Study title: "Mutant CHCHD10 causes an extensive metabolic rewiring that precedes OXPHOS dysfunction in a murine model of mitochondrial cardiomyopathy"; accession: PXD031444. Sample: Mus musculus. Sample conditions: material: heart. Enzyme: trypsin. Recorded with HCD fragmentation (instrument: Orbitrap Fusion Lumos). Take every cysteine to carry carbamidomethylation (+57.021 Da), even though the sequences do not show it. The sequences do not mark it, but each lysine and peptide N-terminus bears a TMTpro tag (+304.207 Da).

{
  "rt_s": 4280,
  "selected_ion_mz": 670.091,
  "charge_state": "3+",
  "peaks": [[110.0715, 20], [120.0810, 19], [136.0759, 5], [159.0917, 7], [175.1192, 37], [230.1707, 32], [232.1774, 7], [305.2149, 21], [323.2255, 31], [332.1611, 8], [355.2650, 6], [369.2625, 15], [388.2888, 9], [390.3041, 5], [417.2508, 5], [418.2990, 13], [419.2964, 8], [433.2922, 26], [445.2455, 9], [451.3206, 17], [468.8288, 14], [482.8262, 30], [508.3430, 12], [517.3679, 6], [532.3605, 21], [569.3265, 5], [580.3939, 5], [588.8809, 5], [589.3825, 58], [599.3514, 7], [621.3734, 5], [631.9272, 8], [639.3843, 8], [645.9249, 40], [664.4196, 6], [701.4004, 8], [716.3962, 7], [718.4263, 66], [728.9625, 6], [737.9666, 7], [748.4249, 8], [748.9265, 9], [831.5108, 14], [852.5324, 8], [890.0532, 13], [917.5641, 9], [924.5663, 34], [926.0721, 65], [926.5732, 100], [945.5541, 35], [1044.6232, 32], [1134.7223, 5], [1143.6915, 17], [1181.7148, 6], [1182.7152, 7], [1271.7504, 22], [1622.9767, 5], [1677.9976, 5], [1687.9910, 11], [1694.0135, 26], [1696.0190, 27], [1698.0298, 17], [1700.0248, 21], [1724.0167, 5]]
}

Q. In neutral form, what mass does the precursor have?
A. Multiplying (m/z − 1.00728) by 3 gives a neutral mass of 2007.251 Da.

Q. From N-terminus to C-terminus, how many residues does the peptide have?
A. Number of residues: 12.

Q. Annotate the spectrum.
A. 120.0810 -> immonium F, 175.1192 -> y1+, 305.2149 -> cleaved tag, 332.1611 -> PSF internal, 369.2625 -> b1++, 433.2922 -> b2++, 445.2455 -> IPSF internal, 482.8262 -> b3++, 532.3605 -> b4++, 589.3825 -> b5++, 621.3734 -> y5+, 645.9249 -> b6++, 664.4196 -> prec-NH3+++, 701.4004 -> y6-NH3+, 718.4263 -> y6+, 728.9625 -> b8-H2O++, 737.9666 -> b8++, 831.5108 -> y7+, 945.5541 -> y8+, 1044.6232 -> y9+, 1143.6915 -> y10+, 1271.7504 -> y11+

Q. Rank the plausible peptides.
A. KQVVNIPSFIVR
Conf.: 0.99
Not ruled out: none found

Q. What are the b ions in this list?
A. b1, b2, b3, b4, b5, b6 and b8.

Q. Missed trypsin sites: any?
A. Cleavage was missed after K1, for a total of 1.

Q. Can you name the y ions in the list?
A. y1, y5, y6, y7, y8, y9, y10 and y11.

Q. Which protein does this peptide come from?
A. Small ribosomal subunit protein uS4 (Rps9, Q6ZWN5), residues 139 to 150.